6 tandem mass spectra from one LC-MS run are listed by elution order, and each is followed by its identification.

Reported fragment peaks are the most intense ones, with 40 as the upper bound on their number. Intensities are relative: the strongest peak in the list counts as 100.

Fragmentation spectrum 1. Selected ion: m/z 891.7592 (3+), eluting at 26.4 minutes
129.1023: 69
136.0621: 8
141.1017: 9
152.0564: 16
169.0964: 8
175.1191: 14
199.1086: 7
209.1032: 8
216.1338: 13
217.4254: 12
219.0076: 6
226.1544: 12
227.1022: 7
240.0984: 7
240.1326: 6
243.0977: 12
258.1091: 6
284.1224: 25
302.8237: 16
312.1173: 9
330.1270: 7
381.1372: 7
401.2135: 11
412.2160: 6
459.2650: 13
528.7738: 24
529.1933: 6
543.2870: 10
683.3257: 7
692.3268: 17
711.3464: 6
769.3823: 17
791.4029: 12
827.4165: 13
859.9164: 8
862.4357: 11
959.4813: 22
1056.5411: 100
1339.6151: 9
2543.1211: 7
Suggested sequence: [Acetyl]-AESSEKSTQESKPADPPAVSSNASAR, good
Order not shown by the fragments: A1-E2, S4-D15, S20-A25
Peak assignments: 175.1191 = y(1) +R, 692.3268 = y(7), 791.4029 = y(8) +V, 862.4357 = y(9) +A, 959.4813 = y(10) +P, 1056.5411 = y(11) +P, 528.7738 = y(11)^2+, 243.0977 = b(2) +[Acetyl]-AE, 330.1270 = b(3) +S, 769.3823 = y(16)-NH3^2+, 312.1173 = b(3)-H2O, 141.1017 = internal PA-CO, 169.0964 = internal PA, 216.1338 = internal KS, 226.1544 = internal KP, 240.0984 = internal QE-H2O, 258.1091 = internal QE, 284.1224 = internal PAD, 412.2160 = internal KPAD

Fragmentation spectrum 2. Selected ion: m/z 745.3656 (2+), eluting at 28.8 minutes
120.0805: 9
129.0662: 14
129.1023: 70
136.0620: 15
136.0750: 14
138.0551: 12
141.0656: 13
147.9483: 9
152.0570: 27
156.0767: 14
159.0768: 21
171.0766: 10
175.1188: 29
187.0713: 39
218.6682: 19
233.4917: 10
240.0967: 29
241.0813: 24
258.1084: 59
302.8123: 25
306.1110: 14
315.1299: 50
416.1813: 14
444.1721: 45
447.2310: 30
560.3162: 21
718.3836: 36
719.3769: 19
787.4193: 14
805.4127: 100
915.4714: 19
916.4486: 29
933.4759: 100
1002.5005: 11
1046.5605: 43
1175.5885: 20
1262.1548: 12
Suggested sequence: GEQEIQSGTLSGQR, firm
Order not shown by the fragments: G1-E2, G8-T9, S11-Q13
Peak assignments: 175.1188 = y(1) +R, 447.2310 = y(4) +SGQ, 560.3162 = y(5) +L, 718.3836 = y(7) +GT, 805.4127 = y(8) +S, 933.4759 = y(9) +Q, 1046.5605 = y(10) +I, 187.0713 = b(2) +GE, 315.1299 = b(3) +Q, 444.1721 = b(4) +E, 915.4714 = y(9)-H2O, 916.4486 = y(9)-NH3, 159.0768 = a(2), 240.0967 = internal EQ-H2O, 258.1084 = internal EQ

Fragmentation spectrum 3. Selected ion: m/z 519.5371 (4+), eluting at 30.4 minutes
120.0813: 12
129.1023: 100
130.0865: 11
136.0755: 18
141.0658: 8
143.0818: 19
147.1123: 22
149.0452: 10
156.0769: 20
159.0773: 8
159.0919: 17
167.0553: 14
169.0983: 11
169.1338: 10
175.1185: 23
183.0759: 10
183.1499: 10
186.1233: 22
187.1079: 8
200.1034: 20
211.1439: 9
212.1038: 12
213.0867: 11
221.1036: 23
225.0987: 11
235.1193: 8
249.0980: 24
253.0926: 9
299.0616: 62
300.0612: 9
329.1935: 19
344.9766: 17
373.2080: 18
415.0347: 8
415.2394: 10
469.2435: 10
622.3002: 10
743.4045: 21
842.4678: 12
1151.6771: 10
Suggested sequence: AAAQNPDAGKPLVVGQGKPEK, good
Order not shown by the fragments: A3-K10, P11-V13, G15-K18, P19-E20
Peak assignments: 147.1123 = y(1) +K, 373.2080 = y(3) +PE, 187.1079 = y(3)^2+, 743.4045 = y(7), 842.4678 = y(8) +V, 1151.6771 = y(11) +PLV, 143.0818 = b(2) +AA, 129.1023 = y(1)-H2O, 130.0865 = y(1)-NH3, 186.1233 = a(3), 469.2435 = internal PDAGK

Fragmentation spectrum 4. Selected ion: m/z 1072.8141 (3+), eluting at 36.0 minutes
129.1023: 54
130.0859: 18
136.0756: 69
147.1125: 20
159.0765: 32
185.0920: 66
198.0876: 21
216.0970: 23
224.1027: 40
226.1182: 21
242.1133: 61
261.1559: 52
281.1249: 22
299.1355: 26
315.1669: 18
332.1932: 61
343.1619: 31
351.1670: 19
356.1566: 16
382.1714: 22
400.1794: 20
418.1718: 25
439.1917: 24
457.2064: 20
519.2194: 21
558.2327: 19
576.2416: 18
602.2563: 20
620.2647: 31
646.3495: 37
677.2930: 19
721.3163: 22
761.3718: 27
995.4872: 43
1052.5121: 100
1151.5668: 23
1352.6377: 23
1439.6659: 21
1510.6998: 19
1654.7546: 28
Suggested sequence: GTTTGGYGTGTTAGDTYGSASSNVGPHDSNIANK, good
Order not shown by the fragments: G1-T2, T3-Y17, G18-S19, S22-N23, P26-H27, S29-I31
Peak assignments: 147.1125 = y(1) +K, 261.1559 = y(2) +N, 332.1932 = y(3) +A, 646.3495 = y(6) +SNI, 761.3718 = y(7) +D, 995.4872 = y(9) +PH, 1052.5121 = y(10) +G, 1151.5668 = y(11) +V, 1352.6377 = y(13) +SN, 1439.6659 = y(14) +S, 1510.6998 = y(15) +A, 1654.7546 = y(17) +GS, 159.0765 = b(2) +GT, 129.1023 = y(1)-H2O, 130.0859 = y(1)-NH3, 315.1669 = y(3)-NH3, 242.1133 = b(3)-H2O, 343.1619 = b(4)-H2O, 400.1794 = b(5)-H2O, 457.2064 = b(6)-H2O, 620.2647 = b(7)-H2O, 677.2930 = b(8)-H2O, 198.0876 = internal TGG-H2O, 216.0970 = internal TGG, 136.0756 = Imm-Y

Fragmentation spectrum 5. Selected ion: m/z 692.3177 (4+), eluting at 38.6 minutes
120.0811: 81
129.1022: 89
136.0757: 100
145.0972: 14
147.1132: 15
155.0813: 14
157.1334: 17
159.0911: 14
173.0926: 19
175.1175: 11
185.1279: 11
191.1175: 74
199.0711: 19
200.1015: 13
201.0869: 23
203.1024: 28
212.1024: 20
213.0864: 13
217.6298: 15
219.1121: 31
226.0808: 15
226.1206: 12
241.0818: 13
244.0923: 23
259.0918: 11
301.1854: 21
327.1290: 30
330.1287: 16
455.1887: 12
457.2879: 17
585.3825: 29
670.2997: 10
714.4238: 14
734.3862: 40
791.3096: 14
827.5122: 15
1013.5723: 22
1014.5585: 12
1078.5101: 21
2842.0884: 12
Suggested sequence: AFAEENEYDTEPNDQGEIEKRPGK, good
Order not shown by the fragments: A1-F2, A3-E7, Y8-E11, P12-Q15, G16-E17, P22-G23
Peak assignments: 147.1132 = y(1) +K, 301.1854 = y(3) +PG, 457.2879 = y(4) +R, 585.3825 = y(5) +K, 714.4238 = y(6) +E, 827.5122 = y(7) +I, 1013.5723 = y(9) +GE, 734.3862 = y(13)^2+, 219.1121 = b(2) +AF, 791.3096 = b(7), 129.1022 = y(1)-H2O, 191.1175 = a(2), 155.0813 = internal PG, 173.0926 = internal AE-CO, 201.0869 = internal AE, 212.1024 = internal PN, 226.0808 = internal EN-H2O, 241.0818 = internal EE-H2O, 244.0923 = internal EN, 259.0918 = internal EE, 327.1290 = internal PND, 330.1287 = internal AEE, 455.1887 = internal PNDQ, 120.0811 = Imm-F, 136.0757 = Imm-Y

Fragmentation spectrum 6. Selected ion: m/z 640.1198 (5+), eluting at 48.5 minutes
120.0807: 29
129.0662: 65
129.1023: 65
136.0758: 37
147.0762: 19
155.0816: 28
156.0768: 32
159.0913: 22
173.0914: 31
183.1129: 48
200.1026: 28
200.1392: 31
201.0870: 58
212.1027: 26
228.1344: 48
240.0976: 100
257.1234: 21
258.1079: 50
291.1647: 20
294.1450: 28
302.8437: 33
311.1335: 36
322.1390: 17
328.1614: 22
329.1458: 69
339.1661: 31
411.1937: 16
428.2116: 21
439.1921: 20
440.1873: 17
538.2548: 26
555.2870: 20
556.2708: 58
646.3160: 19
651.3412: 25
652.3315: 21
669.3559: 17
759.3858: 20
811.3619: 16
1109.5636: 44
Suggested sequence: QVAEQLAEQVQQAQQAEHAPKQEAHQGSK, good
Order not shown by the fragments: Q1-V2, A3-E4, A7-Q15, A16-A19, P20-Q26, G27-K29
Peak assignments: 291.1647 = y(3) +GSK, 1109.5636 = y(10), 555.2870 = y(10)^2+, 759.3858 = y(14)^2+, 228.1344 = b(2) +QV, 428.2116 = b(4) +AE, 556.2708 = b(5) +Q, 669.3559 = b(6) +L, 129.1023 = y(1)-H2O, 411.1937 = b(4)-NH3, 538.2548 = b(5)-H2O, 651.3412 = b(6)-H2O, 652.3315 = b(6)-NH3, 200.1392 = a(2), 311.1335 = internal AEQ-H2O, 328.1614 = internal QQA, 329.1458 = internal AEQ

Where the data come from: Experimental condition: material: conidial surface peptides (trypsin shaving); medium: potato dextrose agar. The digest was prepared with trypsin. Data acquired on Q Exactive HF.